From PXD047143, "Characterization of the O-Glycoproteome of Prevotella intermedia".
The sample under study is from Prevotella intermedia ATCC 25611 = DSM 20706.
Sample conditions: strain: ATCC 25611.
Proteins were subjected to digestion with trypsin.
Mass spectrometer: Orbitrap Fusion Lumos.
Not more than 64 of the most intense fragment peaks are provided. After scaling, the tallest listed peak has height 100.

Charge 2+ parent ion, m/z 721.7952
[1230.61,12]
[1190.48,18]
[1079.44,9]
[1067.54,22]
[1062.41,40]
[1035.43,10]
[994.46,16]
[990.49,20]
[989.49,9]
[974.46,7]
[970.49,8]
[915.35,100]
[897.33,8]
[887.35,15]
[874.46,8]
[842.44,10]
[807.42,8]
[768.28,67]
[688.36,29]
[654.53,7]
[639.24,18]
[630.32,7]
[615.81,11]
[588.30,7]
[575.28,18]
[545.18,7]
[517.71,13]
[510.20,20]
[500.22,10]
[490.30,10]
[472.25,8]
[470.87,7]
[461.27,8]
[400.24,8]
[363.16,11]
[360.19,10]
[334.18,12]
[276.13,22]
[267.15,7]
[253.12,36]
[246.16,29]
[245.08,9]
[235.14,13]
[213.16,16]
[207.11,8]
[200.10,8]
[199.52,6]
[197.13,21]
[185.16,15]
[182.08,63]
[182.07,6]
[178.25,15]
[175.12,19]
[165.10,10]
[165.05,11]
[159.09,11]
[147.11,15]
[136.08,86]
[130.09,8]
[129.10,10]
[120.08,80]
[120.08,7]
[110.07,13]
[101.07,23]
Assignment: DEQHEEFFQAY
Estimated probability: 99%
Modified residues: none | Monoisotopic mass: 1441.5786 Da | Precursor mass error: -1.9 ppm | Share of listed intensity explained: 54% | Bond coverage: 8 of 10 | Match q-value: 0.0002 | Cleavage: one end was not made by the enzyme | Order taken from the database: D1-E2, Q3-H4
Ion assignments:
101.07,imm. Q
110.07,imm. H
120.08,imm. F
136.08,imm. Y
182.08,y1
200.10,internal QA
245.08,b2
253.12,y2
276.13,internal FQ
363.16,y3-H2O
510.20,b4
639.24,b5
768.28,b6
887.35,a7
897.33,b7-H2O
915.35,b7
1062.41,b8
1190.48,b9